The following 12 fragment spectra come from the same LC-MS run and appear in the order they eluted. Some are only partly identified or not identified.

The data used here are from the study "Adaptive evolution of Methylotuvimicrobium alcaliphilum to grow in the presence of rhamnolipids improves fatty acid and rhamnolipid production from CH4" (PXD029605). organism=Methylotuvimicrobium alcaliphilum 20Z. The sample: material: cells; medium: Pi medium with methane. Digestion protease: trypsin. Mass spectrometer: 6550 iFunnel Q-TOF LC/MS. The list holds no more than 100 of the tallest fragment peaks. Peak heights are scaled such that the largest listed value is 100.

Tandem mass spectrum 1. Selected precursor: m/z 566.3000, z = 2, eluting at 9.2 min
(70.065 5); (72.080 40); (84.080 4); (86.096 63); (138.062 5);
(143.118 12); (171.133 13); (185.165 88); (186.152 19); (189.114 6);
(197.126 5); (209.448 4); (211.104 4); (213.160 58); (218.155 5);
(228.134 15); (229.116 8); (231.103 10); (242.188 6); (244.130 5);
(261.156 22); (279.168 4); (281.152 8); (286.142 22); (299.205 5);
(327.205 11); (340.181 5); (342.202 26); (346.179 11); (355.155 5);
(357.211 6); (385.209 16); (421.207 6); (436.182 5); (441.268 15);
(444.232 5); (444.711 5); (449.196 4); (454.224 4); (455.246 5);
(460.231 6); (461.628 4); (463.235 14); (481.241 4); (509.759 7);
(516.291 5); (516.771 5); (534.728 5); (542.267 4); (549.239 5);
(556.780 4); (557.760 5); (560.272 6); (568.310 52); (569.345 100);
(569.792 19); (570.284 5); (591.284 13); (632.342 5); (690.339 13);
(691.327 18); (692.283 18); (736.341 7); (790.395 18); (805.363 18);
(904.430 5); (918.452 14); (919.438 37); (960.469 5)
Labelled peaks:
* 185.165 = a2
* 86.096 = imm. L/I
* 213.160 = b2
* 72.080 = imm. V
* 919.438 = y8
* 342.202 = b3
* 790.395 = y7
* 509.759 = y9^2+
* 460.231 = y8^2+
* 516.291 = y5
Possible sequences:
1) IVEHHGGNIR: 0.55
Precursor neutral mass: 1130.585 Da

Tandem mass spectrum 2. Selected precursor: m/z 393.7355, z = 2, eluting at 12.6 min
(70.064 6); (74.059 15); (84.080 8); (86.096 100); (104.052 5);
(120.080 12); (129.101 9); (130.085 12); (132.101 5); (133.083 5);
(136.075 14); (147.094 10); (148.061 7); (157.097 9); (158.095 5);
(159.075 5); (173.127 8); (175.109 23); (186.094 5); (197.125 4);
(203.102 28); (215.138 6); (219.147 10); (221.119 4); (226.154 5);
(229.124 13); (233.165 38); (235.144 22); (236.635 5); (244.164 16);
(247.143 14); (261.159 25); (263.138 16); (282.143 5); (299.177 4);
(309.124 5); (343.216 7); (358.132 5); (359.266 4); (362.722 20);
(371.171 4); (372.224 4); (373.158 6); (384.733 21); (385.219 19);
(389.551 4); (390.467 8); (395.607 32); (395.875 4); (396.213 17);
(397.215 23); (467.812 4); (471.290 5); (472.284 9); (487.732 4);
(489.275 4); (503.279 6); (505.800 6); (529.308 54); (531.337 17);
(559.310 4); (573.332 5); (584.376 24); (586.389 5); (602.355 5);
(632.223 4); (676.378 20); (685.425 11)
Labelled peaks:
* 86.096 = imm. L/I
* 203.102 = b2
* 584.376 = y5
* 175.109 = a2
* 384.733 = parent-H2O^2+
* 385.219 = parent-NH3^2+
* 244.164 = y2
* 74.059 = a1
* 130.085 = y1-NH3
* 685.425 = y6
* 129.101 = y1-H2O
* 84.080 = imm. K-NH3
* 343.216 = y6^2+
* 70.064 = imm. P
* 471.290 = y4
* 226.154 = y2-H2O
Possible sequences:
1) TTLNLPK: 0.90
Modifications: none; Source protein: Isoleucine--tRNA ligase (ileS, G4SWL5); Position in protein: 5-11; Precursor neutral mass: 785.456 Da

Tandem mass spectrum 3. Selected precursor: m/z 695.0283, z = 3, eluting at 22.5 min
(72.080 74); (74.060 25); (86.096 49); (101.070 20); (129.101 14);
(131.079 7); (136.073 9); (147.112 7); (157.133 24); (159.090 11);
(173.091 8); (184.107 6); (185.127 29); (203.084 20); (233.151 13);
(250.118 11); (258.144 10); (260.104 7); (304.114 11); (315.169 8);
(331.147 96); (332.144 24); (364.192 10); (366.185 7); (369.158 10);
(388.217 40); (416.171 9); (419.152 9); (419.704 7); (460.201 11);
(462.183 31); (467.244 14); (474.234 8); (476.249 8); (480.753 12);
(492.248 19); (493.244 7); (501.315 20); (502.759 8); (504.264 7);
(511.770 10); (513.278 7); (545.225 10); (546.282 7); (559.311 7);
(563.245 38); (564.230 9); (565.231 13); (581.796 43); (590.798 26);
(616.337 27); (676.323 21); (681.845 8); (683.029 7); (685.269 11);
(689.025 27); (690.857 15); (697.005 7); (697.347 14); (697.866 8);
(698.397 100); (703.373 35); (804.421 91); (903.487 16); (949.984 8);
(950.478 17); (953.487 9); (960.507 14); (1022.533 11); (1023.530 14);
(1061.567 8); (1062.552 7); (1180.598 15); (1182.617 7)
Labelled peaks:
* 804.421 = y8
* 72.080 = imm. V
* 86.096 = imm. L/I
* 581.796 = b12-H2O^2+
* 703.373 = y7
* 185.127 = b2
* 689.025 = parent-H2O^3+
* 616.337 = y6
* 590.798 = b12^2+
* 74.060 = imm. T
* 157.133 = a2
* 501.315 = y5
* 950.478 = y19^2+ isotope
* 903.487 = y9
* 690.857 = b14^2+
* 1180.598 = b12
* 1023.530 = b10 isotope
* 467.244 = b9-H2O^2+
* 960.507 = y10
* 480.753 = y10^2+
* 304.114 = int. TSD
* 1022.533 = b10
* 511.770 = b10^2+
* 258.144 = int. TGV
* 949.984 = y19^2+
* 1061.567 = y11
* 173.091 = int. AT
* 681.845 = y14^2+
* 502.759 = b10-H2O^2+
* 476.249 = b9^2+
Possible sequences:
1) AILATHNETATGVTSDIGGVR: 0.99
Modifications: none; Source protein: Serine-glyoxylate aminotransferase (sgaA, G4T3S7); Position in protein: 135-155; Precursor neutral mass: 2082.063 Da

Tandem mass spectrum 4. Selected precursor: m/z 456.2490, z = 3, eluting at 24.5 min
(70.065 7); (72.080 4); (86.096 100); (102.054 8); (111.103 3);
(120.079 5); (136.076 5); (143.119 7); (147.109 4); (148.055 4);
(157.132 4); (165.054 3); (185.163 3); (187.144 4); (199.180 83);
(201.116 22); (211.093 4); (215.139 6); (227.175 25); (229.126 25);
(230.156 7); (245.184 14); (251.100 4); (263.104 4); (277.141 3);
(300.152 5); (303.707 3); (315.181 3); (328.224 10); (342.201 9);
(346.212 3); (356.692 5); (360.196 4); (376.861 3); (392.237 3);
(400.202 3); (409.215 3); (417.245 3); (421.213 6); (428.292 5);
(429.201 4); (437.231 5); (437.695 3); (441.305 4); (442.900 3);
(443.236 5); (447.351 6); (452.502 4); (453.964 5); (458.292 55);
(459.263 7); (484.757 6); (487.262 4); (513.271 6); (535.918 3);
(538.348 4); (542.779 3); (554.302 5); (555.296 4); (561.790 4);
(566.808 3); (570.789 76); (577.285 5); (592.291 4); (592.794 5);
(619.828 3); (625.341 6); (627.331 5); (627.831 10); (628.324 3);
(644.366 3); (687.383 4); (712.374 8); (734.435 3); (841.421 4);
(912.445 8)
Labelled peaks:
* 86.096 = imm. L/I
* 199.180 = a2
* 570.789 = y10^2+
* 227.175 = b2
* 342.201 = b3
* 102.054 = imm. E
* 912.445 = y8
* 712.374 = y6
* 513.271 = y9^2+
* 421.213 = y7^2+
* 625.341 = y5
* 627.331 = y11^2+
* 356.692 = y6^2+
* 554.302 = y4
* 429.201 = int. DLAE
* 841.421 = y7
* 561.790 = y10-H2O^2+
* 417.245 = y3
Possible sequences:
1) LIDLAESAHIER: 0.99
Modifications: none; Source protein: Acetolactate synthase small subunit (ilvH, G4STI1); Position in protein: 73-84; Precursor neutral mass: 1365.725 Da

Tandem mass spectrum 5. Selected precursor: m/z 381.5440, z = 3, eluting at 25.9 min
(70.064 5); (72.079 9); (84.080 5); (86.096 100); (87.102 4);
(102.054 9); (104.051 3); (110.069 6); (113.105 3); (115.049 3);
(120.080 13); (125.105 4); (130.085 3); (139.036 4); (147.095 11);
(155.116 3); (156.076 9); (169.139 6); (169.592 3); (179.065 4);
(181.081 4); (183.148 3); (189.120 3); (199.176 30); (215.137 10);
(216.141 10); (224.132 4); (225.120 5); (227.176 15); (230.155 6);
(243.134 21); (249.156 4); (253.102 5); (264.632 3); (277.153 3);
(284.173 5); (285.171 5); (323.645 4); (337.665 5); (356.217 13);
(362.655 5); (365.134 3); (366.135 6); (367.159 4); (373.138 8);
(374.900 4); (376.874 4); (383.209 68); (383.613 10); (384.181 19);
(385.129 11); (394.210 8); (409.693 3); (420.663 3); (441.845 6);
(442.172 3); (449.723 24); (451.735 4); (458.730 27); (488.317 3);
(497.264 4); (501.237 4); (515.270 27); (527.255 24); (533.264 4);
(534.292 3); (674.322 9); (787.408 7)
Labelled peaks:
* 86.096 = imm. L/I
* 458.730 = y8^2+
* 515.270 = y9^2+
* 449.723 = y8-H2O^2+
* 527.255 = y5
* 243.134 = int. IE
* 227.176 = b2
* 120.080 = imm. F
* 356.217 = b3
* 215.137 = int. IE-CO
* 102.054 = imm. E
* 674.322 = y6
* 394.210 = y7^2+
* 787.408 = y7
* 110.069 = imm. H
* 84.080 = imm. K-NH3
* 337.665 = y6^2+
* 284.173 = y2
* 115.049 = int. GG
* 130.085 = y1-NH3
Possible sequences:
1) LIELFGGEHK: 0.99
Modifications: none; Source protein: Recombination-associated protein RdgC (rdgC, G4SVE3); Position in protein: 292-301; Precursor neutral mass: 1141.610 Da

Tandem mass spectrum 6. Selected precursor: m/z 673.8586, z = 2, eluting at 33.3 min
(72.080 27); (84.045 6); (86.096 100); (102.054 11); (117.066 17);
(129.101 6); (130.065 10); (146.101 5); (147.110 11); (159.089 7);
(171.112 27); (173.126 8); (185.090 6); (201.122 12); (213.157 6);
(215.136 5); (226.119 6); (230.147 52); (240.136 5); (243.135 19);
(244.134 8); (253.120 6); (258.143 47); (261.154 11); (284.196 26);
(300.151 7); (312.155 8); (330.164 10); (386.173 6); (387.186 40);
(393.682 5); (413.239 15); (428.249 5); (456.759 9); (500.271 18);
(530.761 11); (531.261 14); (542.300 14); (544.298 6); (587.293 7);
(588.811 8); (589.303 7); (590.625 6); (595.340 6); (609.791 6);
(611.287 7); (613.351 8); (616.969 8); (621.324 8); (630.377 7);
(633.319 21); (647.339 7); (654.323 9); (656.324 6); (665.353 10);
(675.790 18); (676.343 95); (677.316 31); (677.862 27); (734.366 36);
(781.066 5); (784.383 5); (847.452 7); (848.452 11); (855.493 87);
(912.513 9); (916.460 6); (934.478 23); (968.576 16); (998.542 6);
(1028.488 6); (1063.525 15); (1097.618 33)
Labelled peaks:
* 86.096 = imm. L/I
* 734.366 = y7
* 171.112 = b2
* 284.196 = b3
* 934.478 = y9
* 633.319 = y6
* 500.271 = b5
* 1063.525 = y10
* 413.239 = b4
* 102.054 = imm. E
* 261.154 = y2
* 147.110 = y1
* 665.353 = parent-NH3^2+
* 330.164 = int. IES
* 588.811 = y11^2+
* 613.351 = b6
* 312.155 = int. IES-H2O
* 847.452 = y8
* 129.101 = y1-H2O
* 595.340 = b6-H2O
* 84.045 = imm. E-H2O
Possible sequences:
1) GLIESLTGSDINK: 0.99
Modifications: none; Source protein: Porin (MEALZ_0545, G4SZ93); Position in protein: 30-42; Precursor neutral mass: 1345.703 Da

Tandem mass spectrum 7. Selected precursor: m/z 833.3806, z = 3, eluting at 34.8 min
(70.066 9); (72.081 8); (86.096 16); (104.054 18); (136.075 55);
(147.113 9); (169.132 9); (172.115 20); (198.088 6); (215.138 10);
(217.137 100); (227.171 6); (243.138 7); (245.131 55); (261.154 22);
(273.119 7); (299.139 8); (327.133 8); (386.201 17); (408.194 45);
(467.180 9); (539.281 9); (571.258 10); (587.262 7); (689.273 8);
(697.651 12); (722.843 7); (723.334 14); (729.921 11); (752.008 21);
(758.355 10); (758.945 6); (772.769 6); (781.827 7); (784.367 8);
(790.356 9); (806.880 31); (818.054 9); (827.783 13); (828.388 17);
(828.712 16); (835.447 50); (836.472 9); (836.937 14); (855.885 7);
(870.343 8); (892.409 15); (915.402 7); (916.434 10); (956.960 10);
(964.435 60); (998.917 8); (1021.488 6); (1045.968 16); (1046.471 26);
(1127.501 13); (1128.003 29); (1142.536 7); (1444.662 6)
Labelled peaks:
* 217.137 = a2
* 964.435 = y18^2+
* 245.131 = b2
* 136.075 = imm. Y
* 408.194 = b3
* 806.880 = y14^2+
* 1128.003 = y20^2+ isotope
* 1046.471 = y19^2+ isotope
* 261.154 = y2
* 104.054 = imm. M
* 1045.968 = y19^2+
* 86.096 = imm. L/I
* 892.409 = y16^2+
* 1127.501 = y20^2+
* 697.651 = y19^3+
* 758.355 = y13^2+
* 571.258 = b4
* 147.113 = y1
* 70.066 = imm. P
* 327.133 = int. YY
* 299.139 = int. YY-CO
* 722.843 = y12^2+
* 1444.662 = y12
Possible sequences:
1) MLYYGSGNPAPWNETMRPGDNK: 0.90
Modifications: none; Source protein: Methanol dehydrogenase, large subunit (mxaF, G4SV13); Position in protein: 283-304; Precursor neutral mass: 2497.120 Da

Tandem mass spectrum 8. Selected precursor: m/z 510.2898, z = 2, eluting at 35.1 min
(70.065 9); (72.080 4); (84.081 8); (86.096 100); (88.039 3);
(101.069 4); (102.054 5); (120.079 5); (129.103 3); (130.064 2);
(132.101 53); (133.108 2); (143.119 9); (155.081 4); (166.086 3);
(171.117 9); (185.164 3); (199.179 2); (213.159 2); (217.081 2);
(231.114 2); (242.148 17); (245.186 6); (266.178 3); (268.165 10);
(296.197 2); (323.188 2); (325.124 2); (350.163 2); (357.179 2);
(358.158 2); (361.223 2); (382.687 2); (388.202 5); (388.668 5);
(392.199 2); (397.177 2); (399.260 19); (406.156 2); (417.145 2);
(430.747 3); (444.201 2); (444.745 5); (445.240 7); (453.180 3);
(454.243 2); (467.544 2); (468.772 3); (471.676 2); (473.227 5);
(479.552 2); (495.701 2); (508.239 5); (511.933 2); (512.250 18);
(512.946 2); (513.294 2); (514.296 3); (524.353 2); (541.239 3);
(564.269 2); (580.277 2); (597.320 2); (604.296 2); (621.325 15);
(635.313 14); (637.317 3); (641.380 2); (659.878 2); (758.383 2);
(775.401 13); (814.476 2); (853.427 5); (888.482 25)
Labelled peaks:
* 86.096 = imm. L/I
* 132.101 = y1
* 888.482 = b8
* 399.260 = y4
* 621.325 = b5
* 775.401 = b7
* 268.165 = int. LPG
* 70.065 = imm. P
* 84.081 = imm. K-NH3
* 245.186 = y2
* 102.054 = imm. E
* 444.745 = b8^2+
* 388.202 = b7^2+
* 508.239 = b4
* 155.081 = int. PG
* 641.380 = y6
* 217.081 = int. SE
* 604.296 = b5-NH3
Possible sequences:
1) KYSELPGLI: 0.99
Modifications: none; Source protein: Uncharacterized protein (MEALZ_4035, G4T1E2); Position in protein: 120-128; Precursor neutral mass: 1018.565 Da

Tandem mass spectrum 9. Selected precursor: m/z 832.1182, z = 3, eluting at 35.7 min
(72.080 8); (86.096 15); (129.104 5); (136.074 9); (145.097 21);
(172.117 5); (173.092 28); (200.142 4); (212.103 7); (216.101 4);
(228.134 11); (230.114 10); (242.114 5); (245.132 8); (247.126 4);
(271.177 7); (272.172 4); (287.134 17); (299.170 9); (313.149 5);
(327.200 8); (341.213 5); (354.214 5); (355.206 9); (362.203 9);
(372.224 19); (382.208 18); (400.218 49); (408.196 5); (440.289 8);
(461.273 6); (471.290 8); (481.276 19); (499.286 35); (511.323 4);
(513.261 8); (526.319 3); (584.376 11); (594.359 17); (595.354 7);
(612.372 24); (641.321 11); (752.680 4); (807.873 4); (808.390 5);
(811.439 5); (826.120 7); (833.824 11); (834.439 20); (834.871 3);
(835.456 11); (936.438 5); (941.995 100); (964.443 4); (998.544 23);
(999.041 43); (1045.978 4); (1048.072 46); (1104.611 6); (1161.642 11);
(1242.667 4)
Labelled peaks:
* 941.995 = y20^2+
* 400.218 = b5
* 1048.072 = y22^2+
* 999.041 = y21^2+ isotope
* 499.286 = b6
* 173.092 = b2
* 612.372 = b7
* 998.544 = y21^2+
* 145.097 = a2
* 481.276 = b6-H2O
* 372.224 = a5
* 382.208 = b5-H2O
* 287.134 = b4
* 594.359 = b7-H2O
* 86.096 = imm. L/I
* 228.134 = int. GGI
* 584.376 = a7
* 1161.642 = y25^2+
* 230.114 = b3
* 299.170 = int. AGGI
* 362.203 = y4
* 471.290 = a6
* 327.200 = int. GGIV
* 72.080 = imm. V
* 212.103 = b3-H2O
* 826.120 = parent-H2O^3+
* 1104.611 = y23^2+
* 461.273 = y5
* 811.439 = b18^2+
* 242.114 = int. PGS
* 313.149 = int. PSQ
* 129.104 = y1-H2O
* 1242.667 = y13
Possible sequences:
1) TAGGIVLPGSAAEKPSQGEVLAVGTGK: 0.90
Modifications: none; Source protein: Co-chaperonin GroES (groS, G4SW71); Position in protein: 21-47; Precursor neutral mass: 2493.333 Da

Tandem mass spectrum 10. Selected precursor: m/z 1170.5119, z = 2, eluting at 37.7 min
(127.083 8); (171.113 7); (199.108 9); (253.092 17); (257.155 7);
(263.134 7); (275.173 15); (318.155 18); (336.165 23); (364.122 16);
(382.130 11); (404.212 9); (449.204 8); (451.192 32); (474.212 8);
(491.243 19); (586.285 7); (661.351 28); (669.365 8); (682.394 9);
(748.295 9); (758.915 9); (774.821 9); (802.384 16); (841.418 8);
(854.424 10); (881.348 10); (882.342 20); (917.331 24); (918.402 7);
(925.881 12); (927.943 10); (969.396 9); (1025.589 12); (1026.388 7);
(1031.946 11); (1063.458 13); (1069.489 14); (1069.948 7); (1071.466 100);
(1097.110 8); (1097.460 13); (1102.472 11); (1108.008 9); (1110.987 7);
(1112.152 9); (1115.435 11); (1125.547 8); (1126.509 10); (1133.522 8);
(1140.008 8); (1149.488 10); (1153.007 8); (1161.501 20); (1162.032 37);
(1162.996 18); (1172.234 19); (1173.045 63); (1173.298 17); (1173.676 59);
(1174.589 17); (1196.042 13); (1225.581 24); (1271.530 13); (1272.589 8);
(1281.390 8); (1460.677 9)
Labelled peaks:
* 1071.466 = y18^2+
* 451.192 = b4
* 661.351 = y6
* 1225.581 = y11
* 336.165 = b3
* 1161.501 = parent-H2O^2+
* 491.243 = y4
* 318.155 = b3-H2O
* 275.173 = y2
* 1069.489 = y9
* 1271.530 = b11
* 1097.460 = b19^2+
* 1115.435 = b9
* 881.348 = b7
* 199.108 = b2
* 774.821 = b13^2+
* 748.295 = b6-H2O
* 404.212 = y3
* 474.212 = y4-NH3
* 1110.987 = y19-H2O^2+
* 171.113 = a2
* 1026.388 = b8-H2O
Possible sequences:
1) TPHDEWDYAGVNYMGLSEQK: 0.99
Modifications: none; Source protein: Methanol dehydrogenase, large subunit (mxaF, G4SV13); Position in protein: 326-345; Precursor neutral mass: 2339.009 Da

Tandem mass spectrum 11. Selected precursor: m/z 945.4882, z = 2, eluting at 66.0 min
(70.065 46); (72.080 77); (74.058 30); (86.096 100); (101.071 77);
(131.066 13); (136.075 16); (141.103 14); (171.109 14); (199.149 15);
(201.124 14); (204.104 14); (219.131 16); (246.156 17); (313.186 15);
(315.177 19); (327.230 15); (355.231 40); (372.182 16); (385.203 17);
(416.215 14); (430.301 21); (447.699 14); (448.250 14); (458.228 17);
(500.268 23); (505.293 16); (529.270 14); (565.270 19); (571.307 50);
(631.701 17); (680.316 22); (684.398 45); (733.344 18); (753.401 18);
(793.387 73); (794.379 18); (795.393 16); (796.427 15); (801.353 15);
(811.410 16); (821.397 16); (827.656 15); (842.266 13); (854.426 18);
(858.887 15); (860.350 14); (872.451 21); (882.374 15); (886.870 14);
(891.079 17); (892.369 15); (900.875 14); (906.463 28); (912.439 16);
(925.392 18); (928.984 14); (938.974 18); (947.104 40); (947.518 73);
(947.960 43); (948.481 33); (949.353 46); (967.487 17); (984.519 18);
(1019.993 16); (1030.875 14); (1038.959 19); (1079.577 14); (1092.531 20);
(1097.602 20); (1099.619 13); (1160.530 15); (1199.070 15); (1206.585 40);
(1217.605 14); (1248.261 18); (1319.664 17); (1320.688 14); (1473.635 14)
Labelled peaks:
* 86.096 = imm. L/I
* 72.080 = imm. V
* 793.387 = y7
* 571.307 = b6
* 70.065 = imm. P
* 684.398 = b7
* 1206.585 = y10
* 906.463 = y8
* 1092.531 = y9
* 1097.602 = b10
* 984.519 = b9
* 967.487 = b9-NH3
* 246.156 = y2
* 458.228 = b5
* 1319.664 = y11
* 1079.577 = b10-H2O
Possible sequences:
1) VGETALINWLPDTSFAR: 0.90
Modifications: none; Source protein: Probable cytosol aminopeptidase (pepA, G4T0U0); Position in protein: 56-72; Precursor neutral mass: 1888.962 Da

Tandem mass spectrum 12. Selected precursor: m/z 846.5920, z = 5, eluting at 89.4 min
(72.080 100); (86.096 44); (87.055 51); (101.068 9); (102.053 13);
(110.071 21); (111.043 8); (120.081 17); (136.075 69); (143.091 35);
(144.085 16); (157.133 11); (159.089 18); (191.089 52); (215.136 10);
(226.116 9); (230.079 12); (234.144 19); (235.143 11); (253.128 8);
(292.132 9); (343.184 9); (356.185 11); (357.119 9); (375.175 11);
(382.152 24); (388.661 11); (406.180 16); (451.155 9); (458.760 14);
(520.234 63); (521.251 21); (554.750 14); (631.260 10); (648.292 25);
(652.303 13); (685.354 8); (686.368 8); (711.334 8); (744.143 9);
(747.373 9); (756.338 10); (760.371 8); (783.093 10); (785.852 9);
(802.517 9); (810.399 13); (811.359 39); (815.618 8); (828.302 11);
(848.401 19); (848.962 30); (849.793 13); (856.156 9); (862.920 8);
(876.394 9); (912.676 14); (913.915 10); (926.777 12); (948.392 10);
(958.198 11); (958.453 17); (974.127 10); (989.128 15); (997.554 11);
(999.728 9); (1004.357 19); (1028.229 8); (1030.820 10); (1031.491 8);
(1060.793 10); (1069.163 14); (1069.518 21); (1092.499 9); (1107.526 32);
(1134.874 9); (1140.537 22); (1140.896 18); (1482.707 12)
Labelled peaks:
* 72.080 = imm. V
* 136.075 = imm. Y
* 520.234 = y6
* 87.055 = imm. N
* 86.096 = imm. L/I
* 811.359 = y8
* 648.292 = y7
* 110.071 = imm. H
* 234.144 = y2
* 120.081 = imm. F
* 406.180 = y8^2+
* 1069.163 = b27^3+
* 102.053 = imm. E
* 1030.820 = b26^3+
* 631.260 = y7-NH3
* 785.852 = y15^2+
* 760.371 = b19^3+
Possible sequences:
1) SMYSIVLTHDFLDELHYTLQHDFGVQDNVYQGGGDSK: 0.60
Precursor neutral mass: 4227.924 Da